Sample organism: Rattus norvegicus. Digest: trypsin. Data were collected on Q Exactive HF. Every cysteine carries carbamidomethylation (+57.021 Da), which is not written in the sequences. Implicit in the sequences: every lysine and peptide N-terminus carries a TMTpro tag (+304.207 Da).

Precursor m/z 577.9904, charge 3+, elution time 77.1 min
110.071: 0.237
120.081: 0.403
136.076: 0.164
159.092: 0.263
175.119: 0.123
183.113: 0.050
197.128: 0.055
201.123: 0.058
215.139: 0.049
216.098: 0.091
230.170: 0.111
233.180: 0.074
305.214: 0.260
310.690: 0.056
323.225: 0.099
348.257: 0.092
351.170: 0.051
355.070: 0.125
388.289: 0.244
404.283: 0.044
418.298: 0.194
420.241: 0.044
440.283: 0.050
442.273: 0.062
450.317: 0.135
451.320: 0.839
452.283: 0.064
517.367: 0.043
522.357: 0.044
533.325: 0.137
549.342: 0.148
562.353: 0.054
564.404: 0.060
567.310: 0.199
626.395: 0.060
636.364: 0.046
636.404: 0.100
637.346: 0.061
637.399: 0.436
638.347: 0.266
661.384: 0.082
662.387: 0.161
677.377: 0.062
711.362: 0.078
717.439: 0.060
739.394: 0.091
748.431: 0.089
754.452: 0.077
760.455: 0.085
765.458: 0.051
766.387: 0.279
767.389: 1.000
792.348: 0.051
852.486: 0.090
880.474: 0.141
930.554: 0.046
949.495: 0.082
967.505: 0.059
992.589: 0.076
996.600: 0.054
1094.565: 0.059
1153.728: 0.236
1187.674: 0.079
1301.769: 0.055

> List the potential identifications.
FDAEISQWK
Posterior probability: 99%
Alternatives: none close

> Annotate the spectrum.
* 120.081 = imm. F
* 159.092 = imm. W
* 183.113 = int IS-H2O
* 201.123 = int IS
* 216.098 = int SQ
* 305.214 = intact tag
* 310.690 = y2-NH3++
* 451.320 = y1
* 452.283 = b1
* 567.310 = b2
* 637.399 = y2
* 638.347 = b3
* 739.394 = a4
* 748.431 = y3-NH3
* 765.458 = y3
* 767.389 = b4
* 852.486 = y4
* 880.474 = b5
* 949.495 = b6-H2O
* 967.505 = b6

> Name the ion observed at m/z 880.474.
The ion observed at m/z 880.474 is b5. It represents the first 5 residues (FDAEI), charge 1+.